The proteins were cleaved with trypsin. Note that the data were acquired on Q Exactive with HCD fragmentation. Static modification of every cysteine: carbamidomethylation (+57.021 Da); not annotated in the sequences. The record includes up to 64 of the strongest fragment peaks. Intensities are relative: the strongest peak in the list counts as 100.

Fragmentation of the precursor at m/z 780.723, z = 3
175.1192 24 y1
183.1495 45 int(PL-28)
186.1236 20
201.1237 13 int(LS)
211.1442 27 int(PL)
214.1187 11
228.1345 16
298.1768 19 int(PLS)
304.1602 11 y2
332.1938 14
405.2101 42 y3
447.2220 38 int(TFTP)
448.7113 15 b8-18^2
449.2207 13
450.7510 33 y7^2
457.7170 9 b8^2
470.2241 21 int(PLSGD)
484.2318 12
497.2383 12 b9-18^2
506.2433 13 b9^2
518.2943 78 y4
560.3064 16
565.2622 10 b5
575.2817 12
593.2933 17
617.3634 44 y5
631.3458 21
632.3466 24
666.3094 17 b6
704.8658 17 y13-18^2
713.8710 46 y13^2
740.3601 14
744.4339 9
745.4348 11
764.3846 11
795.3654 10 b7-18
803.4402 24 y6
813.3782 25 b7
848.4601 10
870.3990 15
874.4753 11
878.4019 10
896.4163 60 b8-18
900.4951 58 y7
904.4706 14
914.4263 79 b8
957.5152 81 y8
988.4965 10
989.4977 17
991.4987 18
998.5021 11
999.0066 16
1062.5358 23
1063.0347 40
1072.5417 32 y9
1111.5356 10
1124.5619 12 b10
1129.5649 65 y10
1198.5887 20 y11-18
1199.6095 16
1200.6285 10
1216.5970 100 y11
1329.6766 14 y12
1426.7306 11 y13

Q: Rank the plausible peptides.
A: SSFKDTFTPLSGDGPWVLTER (99%)